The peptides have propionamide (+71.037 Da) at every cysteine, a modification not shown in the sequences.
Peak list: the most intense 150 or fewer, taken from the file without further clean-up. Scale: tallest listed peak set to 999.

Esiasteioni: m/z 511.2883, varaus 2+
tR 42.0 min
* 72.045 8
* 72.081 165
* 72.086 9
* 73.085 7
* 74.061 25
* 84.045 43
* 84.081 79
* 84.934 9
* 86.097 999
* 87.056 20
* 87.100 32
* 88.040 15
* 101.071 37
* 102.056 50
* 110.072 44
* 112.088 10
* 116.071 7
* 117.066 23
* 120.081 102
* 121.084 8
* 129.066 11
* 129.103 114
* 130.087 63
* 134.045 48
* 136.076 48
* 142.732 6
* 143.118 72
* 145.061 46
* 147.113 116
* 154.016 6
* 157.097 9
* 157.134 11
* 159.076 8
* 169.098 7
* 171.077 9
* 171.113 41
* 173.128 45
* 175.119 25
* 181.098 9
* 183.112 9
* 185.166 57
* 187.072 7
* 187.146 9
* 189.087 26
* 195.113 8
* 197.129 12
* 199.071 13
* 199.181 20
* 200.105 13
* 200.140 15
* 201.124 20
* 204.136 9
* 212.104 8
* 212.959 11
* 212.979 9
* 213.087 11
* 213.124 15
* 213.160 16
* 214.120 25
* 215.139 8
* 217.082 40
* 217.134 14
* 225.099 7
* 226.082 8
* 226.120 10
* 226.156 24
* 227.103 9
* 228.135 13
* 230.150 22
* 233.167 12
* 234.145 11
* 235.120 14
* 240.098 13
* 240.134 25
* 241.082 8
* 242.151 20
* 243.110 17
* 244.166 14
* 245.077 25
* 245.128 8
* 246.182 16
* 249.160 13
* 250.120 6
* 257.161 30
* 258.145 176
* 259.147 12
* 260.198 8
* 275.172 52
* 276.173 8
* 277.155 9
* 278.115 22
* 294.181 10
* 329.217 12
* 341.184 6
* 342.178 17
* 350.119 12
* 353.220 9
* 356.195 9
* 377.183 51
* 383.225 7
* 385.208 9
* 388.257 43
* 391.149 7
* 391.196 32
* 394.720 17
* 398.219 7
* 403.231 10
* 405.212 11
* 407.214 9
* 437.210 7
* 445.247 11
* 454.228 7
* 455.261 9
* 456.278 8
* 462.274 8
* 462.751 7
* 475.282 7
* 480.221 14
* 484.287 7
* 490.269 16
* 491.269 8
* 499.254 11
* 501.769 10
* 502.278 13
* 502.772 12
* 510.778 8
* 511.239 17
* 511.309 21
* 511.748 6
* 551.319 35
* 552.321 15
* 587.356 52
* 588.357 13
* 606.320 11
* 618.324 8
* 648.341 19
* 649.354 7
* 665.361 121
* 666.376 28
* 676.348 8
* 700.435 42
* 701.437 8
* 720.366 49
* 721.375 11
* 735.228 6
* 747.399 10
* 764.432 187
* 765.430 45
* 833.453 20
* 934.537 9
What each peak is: 72.081 -> immonium V | 73.085 -> immonium V isotope | 84.045 -> immonium Q-NH3 | 84.081 -> immonium K-NH3 | 86.097 -> immonium L/I | 87.056 -> immonium N | 87.100 -> immonium L/I isotope | 101.071 -> immonium Q | 117.066 -> a2+ | 129.103 -> y1-H2O+ | 130.087 -> y1-NH3+ | 136.076 -> immonium Y | 143.118 -> internal-GI-CO | 145.061 -> b2+ | 147.113 -> y1+ | 171.113 -> internal-GI | 185.166 -> internal-IV-CO | 213.160 -> internal-IV | 214.120 -> internal-VN | 230.150 -> a3+ | 240.134 -> b3-H2O+ | 242.151 -> internal-LQ | 249.160 -> internal-YL-CO | 250.120 -> internal-NY-CO | 257.161 -> y2-H2O+ | 258.145 -> b3+ | 259.147 -> b3+ isotope | 275.172 -> y2+ | 276.173 -> y2+ isotope | 277.155 -> internal-YL | 278.115 -> internal-NY | 377.183 -> internal-VNY | 388.257 -> y3+ | 391.196 -> internal-NYL | 405.212 -> internal-YLQ | 454.228 -> b5-NH3+ | 490.269 -> internal-IVNY | 491.269 -> internal-IVNY isotope | 502.278 -> prec-H2O++ | 502.772 -> prec-NH3++ | 551.319 -> y4+ | 552.321 -> y4+ isotope | 648.341 -> y5-NH3+ | 665.361 -> y5+ | 747.399 -> b7+ | 764.432 -> y6+ | 765.430 -> y6+ isotope | 934.537 -> y8+
Leading candidate: SGIVNYLQK
Reliability: 0.99
Calculated monoisotopic mass: 1020.5604 Da
Intensity explained: 66%
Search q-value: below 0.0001
Taxon: Bos taurus
Stretches of unproven order: none
Probably mixed in: KPPPEGNILNQVVK/3 at m/z 511.63, with 226.156 -> b2+ | 246.182 -> y2+ | 587.356 -> y5+ | 700.435 -> y6+ | 720.366 -> b7+ | 833.453 -> b8+

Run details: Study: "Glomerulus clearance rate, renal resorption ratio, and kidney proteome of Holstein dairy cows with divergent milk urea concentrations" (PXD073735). The biological material was derived from Bos taurus. Sample details: strain: German Holstein; material: kidney cortex and medulla; medium: total mixed ration, 15% crude protein. The peptides result from digestion with trypsin. Spectra from Q Exactive HF.